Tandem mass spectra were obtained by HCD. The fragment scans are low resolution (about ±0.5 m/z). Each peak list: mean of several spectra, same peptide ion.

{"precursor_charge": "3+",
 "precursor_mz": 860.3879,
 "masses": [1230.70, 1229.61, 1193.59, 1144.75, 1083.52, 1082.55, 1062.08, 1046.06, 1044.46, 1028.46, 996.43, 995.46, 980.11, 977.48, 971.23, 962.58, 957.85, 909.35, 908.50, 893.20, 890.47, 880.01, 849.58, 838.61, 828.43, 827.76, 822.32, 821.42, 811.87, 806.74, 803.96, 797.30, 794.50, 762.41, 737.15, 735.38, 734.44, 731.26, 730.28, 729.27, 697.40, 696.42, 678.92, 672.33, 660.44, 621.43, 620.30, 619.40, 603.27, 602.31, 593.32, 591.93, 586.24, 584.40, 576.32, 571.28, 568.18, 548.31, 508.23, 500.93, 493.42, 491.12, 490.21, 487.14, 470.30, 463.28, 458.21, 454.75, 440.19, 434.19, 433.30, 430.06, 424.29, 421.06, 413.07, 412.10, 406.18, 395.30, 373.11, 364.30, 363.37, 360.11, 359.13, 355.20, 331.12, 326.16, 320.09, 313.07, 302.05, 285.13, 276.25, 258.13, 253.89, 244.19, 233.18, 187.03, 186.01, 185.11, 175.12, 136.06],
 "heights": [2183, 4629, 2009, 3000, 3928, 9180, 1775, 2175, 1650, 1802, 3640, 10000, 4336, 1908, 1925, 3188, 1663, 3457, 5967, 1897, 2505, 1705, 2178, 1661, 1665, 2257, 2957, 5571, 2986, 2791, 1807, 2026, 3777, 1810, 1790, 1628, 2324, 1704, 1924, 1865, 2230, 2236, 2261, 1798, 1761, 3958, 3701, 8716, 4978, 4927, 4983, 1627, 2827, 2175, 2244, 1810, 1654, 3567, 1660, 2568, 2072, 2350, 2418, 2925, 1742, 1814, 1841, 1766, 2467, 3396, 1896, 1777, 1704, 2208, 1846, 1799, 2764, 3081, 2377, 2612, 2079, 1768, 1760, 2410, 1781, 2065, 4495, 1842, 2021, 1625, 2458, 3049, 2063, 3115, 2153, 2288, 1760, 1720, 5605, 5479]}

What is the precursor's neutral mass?
In daltons, 2578.142, from (m/z − 1.00728) × 3.

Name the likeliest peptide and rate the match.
{"YSSLGLPSSSQDQFSSSSDANASTR": "99%"}

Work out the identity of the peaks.
136.06 (Imm-Y), 175.12 (y(1)), 233.18 (b(2)-H2O), 276.25 (y(2)), 363.37 (y(3)), 433.30 (b(4)-H2O), 434.19 (y(4)), 454.75 (y(9)^2+), 508.23 (b(5)), 548.31 (y(5)), 619.40 (y(6)), 620.30 (y(6) M+1), 621.43 (b(6)), 734.44 (y(7)), 737.15 (y(14)^2+), 821.42 (y(8)), 822.32 (y(8) M+1), 880.01 (b(17)^2+), 890.47 (y(9)-H2O), 908.50 (y(9)), 909.35 (y(9) M+1), 977.48 (y(10)-H2O), 980.11 (y(19)^2+), 995.46 (y(10)), 996.43 (y(10) M+1), 1082.55 (y(11)), 1083.52 (y(11) M+1), 1229.61 (y(12)), 1230.70 (y(12) M+1)

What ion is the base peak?
m/z 995.46 is identified as y(10), representing the last 10 residues (SSSDANASTR), charge 1+.

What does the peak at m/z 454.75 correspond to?
mz=454.75; ion=y(9)^2+; description=the last 9 residues (SSDANASTR), charge 2+